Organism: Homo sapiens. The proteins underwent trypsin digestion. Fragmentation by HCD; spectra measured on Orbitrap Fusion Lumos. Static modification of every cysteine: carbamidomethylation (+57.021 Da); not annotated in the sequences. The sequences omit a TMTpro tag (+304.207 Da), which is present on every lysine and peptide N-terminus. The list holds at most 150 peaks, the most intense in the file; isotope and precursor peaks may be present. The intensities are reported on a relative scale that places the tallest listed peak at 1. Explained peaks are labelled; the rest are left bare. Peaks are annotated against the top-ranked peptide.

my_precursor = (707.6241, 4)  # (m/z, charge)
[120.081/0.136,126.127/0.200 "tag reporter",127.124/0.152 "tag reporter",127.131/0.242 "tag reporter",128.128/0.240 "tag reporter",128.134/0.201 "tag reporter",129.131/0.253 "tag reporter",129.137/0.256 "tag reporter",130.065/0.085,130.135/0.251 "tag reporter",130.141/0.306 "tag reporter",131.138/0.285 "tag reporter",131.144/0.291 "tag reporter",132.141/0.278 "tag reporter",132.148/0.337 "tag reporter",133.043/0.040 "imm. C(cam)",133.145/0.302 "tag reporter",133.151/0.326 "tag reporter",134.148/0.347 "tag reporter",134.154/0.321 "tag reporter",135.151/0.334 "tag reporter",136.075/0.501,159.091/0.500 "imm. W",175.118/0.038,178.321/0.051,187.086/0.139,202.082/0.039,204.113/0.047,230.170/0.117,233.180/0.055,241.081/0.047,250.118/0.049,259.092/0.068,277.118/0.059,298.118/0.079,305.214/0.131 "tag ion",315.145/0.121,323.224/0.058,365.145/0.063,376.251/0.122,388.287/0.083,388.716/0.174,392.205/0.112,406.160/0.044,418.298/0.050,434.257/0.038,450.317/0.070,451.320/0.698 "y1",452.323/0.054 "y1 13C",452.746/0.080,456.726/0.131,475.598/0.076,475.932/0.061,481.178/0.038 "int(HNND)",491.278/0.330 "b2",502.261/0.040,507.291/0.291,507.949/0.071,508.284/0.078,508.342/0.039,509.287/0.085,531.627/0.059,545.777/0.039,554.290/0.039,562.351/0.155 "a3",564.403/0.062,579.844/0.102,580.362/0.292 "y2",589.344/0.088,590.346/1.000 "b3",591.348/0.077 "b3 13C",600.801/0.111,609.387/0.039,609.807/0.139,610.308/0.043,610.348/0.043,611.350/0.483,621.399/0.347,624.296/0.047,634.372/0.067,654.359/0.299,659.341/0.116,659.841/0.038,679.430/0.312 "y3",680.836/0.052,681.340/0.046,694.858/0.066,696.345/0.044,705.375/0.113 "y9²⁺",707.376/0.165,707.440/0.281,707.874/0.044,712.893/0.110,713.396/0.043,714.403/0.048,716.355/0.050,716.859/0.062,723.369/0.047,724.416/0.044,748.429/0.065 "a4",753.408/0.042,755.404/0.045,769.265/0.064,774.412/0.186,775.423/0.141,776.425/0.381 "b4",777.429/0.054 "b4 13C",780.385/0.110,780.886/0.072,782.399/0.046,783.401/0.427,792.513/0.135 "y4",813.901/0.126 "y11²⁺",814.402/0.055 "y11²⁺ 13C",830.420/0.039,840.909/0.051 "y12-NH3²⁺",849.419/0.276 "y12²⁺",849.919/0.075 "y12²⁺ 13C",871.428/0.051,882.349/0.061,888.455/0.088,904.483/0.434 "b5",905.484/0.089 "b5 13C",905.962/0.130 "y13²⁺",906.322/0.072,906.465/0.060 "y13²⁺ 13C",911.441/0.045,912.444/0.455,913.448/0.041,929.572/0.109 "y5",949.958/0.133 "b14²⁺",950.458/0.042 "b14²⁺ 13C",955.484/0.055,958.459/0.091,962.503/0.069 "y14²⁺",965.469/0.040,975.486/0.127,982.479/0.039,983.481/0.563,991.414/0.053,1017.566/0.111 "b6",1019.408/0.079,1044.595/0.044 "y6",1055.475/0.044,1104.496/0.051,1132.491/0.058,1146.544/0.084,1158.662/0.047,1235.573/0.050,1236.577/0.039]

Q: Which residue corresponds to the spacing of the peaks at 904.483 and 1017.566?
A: A gap of 113.083 fits leucine or isoleucine (L/I), residue mass 113.084.

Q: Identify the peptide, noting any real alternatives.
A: GEVWQLLAGCHNNDHLVEK, confident, 99%
Probable second peptide in the scan: AMFEEAYSNYCK, 3+, precursor 707.68. Ions: 507.29 [b2]; 611.35 [y2]; 654.36 [b3]; 774.41 [y3]; 783.40 [b4]; 888.46 [y4]; 912.44 [b5]; 975.49 [y5]; 983.48 [b6]; 1146.54 [b7]